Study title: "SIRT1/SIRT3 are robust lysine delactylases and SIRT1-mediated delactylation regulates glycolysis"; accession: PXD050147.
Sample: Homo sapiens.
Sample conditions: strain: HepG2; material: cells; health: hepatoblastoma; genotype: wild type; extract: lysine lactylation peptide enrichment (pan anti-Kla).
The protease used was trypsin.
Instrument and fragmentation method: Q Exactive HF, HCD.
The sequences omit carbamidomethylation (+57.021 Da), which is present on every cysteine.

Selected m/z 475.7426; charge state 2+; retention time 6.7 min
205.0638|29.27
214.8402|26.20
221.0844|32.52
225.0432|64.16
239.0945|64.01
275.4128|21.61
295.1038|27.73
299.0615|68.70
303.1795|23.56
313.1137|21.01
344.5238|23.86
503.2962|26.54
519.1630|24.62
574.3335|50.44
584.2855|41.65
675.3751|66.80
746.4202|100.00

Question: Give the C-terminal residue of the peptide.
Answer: Arginine, i.e. R.

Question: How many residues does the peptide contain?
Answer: The peptide has 8 residues.

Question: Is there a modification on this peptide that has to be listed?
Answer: Yes. What should be reported: oxidation on M2 and lactylation on K6.

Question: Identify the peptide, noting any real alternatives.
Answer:
- GM[Oxidation]ATAK[Lactyl]QR [good, 90%]

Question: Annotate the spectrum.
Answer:
- 746.4202: y(6)
- 675.3751: y(5)
- 574.3335: y(4)
- 205.0638: b(2)
- 503.2962: y(3)
- 303.1795: y(2)

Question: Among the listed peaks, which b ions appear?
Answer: b2.